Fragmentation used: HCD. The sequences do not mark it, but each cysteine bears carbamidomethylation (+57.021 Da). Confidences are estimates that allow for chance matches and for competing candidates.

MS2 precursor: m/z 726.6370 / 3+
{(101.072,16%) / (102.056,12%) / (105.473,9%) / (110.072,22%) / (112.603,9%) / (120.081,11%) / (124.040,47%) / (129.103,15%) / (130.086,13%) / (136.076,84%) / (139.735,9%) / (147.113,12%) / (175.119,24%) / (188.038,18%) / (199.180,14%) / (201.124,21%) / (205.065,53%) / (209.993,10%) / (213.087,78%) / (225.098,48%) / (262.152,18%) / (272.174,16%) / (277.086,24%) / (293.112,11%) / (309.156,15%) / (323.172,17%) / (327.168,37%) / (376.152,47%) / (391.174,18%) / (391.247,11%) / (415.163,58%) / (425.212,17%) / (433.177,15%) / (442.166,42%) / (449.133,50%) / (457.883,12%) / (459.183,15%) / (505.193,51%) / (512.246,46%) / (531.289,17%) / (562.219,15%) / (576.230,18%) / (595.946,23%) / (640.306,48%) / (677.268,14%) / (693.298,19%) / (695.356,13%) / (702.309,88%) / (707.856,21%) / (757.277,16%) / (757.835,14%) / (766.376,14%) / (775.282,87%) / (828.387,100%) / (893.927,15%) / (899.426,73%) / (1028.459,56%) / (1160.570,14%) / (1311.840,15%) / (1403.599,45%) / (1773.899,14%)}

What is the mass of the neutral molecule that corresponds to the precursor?
Subtract 1.00728 from the m/z and multiply the result by 3: 2176.889 Da.

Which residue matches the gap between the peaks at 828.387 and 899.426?
Spacing 71.039 -> alanine (A), residue mass 71.037.

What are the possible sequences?
GM[+15.9949]EDPTQPDYEATSQSYSR (confidence 0.99)

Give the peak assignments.
101.072 -> immonium Q, 102.056 -> immonium E, 136.076 -> immonium Y, 175.119 -> y1, 205.065 -> b2, 213.087 -> int DP, 262.152 -> y2, 277.086 -> int M[+15.9949]E, 293.112 -> int YE, 309.156 -> int PTQ-H2O, 327.168 -> int PTQ, 376.152 -> int PDY, 425.212 -> y3, 449.133 -> b4, 505.193 -> int PDYE, 512.246 -> y4, 576.230 -> int PDYEA, 640.306 -> y5, 693.298 -> y12-H2O++, 702.309 -> y12++, 757.277 -> b7-H2O, 757.835 -> y13-NH3++, 775.282 -> b7, 828.387 -> y7, 899.426 -> y8, 1028.459 -> y9, 1403.599 -> y12

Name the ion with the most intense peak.
m/z 828.387 represents y7, namely the last 7 residues (TSQSYSR), charge 1+.

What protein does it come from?
Hydroxyproline dehydrogenase (PRODH2, Q9UF12), residues 319 to 337.

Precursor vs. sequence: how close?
+1.7 ppm, based on a calculated m/z of 726.6358.